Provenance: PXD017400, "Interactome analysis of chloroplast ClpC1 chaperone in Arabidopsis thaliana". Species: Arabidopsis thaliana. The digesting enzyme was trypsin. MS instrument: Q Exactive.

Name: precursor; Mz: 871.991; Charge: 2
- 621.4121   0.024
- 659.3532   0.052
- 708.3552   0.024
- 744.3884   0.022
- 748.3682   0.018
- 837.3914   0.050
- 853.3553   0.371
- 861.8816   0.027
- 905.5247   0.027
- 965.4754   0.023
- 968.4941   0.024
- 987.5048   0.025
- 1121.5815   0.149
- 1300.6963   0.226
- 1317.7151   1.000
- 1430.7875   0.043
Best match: IAQIPVSEAYLGRVIN (probable, 90%)
Molecular formula: C79H131N21O23
Monoisotopic mass: 1741.9727 Da
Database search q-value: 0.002
Protein match: ATP synthase subunit alpha, chloroplastic (atpA, P56757)
Species: Arabidopsis thaliana
Precursor neutral mass: 1741.967 Da
Termini: one end was not made by the enzyme
Ions assigned: y12 at 1317.7151, y12-NH3 at 1300.6963, y10 at 1121.5815, y12²⁺ at 659.3532, y13 at 1430.7875, y8 at 905.5247